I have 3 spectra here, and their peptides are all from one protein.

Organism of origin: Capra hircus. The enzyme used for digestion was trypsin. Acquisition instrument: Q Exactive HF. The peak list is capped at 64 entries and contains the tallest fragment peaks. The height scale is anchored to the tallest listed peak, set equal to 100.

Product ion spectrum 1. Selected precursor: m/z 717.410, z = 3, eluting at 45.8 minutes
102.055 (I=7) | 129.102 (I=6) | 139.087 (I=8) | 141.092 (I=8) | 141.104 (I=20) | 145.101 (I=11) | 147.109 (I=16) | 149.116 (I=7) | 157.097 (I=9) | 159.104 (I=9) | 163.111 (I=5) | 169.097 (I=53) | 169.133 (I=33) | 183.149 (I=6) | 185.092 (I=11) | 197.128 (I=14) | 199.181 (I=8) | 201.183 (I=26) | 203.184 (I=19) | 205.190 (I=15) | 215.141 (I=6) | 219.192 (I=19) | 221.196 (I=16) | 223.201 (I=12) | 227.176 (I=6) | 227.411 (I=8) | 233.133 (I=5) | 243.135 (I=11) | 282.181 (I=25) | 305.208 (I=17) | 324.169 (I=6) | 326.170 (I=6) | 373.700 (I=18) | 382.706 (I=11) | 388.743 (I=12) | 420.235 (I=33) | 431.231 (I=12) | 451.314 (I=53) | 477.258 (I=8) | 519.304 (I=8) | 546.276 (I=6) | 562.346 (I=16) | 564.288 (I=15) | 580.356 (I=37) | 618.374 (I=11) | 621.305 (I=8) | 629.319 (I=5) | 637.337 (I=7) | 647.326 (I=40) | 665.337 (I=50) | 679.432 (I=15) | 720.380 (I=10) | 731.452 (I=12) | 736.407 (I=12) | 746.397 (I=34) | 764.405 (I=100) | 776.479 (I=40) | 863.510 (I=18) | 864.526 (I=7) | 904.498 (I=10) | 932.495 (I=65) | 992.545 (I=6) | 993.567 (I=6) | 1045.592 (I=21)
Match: (+304.21)-DGSTVPALLESPVEK(+304.21) (99%)
What each peak is: 764.405 is b5; 932.495 is b7; 451.314 is y1; 169.097 is internal-PA; 665.337 is b4; 776.479 is y4; 647.326 is b4-H2O; 580.356 is y2; 746.397 is b5-H2O; 420.235 is b1; 169.133 is internal-VP-CO; 282.181 is internal-PAL; 1045.592 is b8; 863.510 is y5; 305.208 is whole tag; 562.346 is y2-H2O; 564.288 is b3; 679.432 is y3; 197.128 is internal-VP; 736.407 is a5; 388.743 is y4++; 185.092 is internal-SP; 243.135 is internal-LE; 904.498 is a7; 157.097 is internal-SP-CO; 477.258 is b2; 199.181 is internal-LL-CO; 102.055 is imm E; 992.545 is y6; 546.276 is b3-H2O; 326.170 is internal-PVE; 227.176 is internal-LL

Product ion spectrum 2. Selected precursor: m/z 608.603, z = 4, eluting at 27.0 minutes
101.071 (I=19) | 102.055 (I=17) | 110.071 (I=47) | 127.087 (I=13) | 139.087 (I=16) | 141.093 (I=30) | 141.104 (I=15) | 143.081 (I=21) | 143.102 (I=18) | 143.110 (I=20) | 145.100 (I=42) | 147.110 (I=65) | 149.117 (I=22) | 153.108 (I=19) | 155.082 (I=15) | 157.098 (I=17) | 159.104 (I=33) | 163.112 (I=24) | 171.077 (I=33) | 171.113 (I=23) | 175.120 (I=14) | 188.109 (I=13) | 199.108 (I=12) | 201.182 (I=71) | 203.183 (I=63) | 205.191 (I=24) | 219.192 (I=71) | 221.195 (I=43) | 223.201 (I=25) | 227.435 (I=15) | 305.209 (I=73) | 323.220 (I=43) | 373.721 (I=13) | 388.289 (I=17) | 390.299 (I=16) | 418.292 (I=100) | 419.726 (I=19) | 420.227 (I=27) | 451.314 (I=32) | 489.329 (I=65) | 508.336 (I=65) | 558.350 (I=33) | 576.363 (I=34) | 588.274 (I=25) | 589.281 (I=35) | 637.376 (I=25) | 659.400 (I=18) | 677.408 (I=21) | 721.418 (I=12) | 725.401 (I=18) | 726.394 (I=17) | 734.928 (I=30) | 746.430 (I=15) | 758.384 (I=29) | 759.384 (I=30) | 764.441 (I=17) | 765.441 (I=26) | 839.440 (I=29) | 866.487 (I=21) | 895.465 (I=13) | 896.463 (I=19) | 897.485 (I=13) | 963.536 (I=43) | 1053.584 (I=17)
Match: (+304.21)-LASTSSGQK(+304.21)PTGAEGK(+304.21) (99%)
What each peak is: 418.292 is b1; 305.209 is whole tag; 489.329 is b2; 508.336 is y2; 963.536 is y7; 576.363 is b3; 558.350 is b3-H2O; 451.314 is y1; 734.928 is b9++; 765.441 is y5; 637.376 is y3; 677.408 is b4; 866.487 is y6; 101.071 is imm Q; 659.400 is b4-H2O; 102.055 is imm E; 764.441 is b5; 390.299 is a1; 746.430 is b5-H2O

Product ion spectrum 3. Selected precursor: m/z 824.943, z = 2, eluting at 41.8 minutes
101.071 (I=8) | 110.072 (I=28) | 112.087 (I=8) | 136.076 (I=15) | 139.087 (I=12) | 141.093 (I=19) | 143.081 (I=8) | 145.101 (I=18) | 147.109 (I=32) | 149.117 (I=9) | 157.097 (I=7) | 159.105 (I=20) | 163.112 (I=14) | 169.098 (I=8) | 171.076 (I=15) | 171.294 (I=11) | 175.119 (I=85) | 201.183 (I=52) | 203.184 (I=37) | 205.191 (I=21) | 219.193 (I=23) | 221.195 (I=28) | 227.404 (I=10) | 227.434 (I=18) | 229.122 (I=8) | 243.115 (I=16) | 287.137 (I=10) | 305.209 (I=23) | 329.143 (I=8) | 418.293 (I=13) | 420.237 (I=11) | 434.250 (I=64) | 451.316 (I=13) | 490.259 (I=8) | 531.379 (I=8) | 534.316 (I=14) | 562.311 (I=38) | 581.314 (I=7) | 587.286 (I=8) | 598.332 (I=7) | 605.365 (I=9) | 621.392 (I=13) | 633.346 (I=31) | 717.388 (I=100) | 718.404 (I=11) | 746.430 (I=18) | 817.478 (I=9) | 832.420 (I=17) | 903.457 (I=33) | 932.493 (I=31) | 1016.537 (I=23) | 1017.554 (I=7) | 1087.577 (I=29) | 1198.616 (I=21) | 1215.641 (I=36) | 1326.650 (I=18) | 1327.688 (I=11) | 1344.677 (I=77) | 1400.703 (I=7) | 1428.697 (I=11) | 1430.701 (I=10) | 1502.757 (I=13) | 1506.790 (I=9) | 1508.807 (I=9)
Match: (+304.21)-EQALADLNSVER (99%)
What each peak is: 717.388 is y6; 175.119 is y1; 434.250 is b1; 562.311 is b2; 1215.641 is y11; 903.457 is y8; 932.493 is b6; 633.346 is b3; 1087.577 is y10; 1016.537 is y9; 1198.616 is y11-NH3; 746.430 is b4; 832.420 is y7; 534.316 is a2; 287.137 is y2-NH3; 605.365 is a3; 817.478 is b5; 490.259 is y4; 112.087 is imm R-NH3; 101.071 is imm Q; 587.286 is y5-NH3

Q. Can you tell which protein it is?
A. Transforming acidic coiled-coil containing protein 1 (TACC1, A0A8C2Y323).

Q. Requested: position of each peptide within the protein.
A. LASTSSGQKPTGAEGK (501-516), DGSTVPALLESPVEK (558-572), EQALADLNSVER (667-678).

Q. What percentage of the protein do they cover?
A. 43 of 797 residues, which is 5%.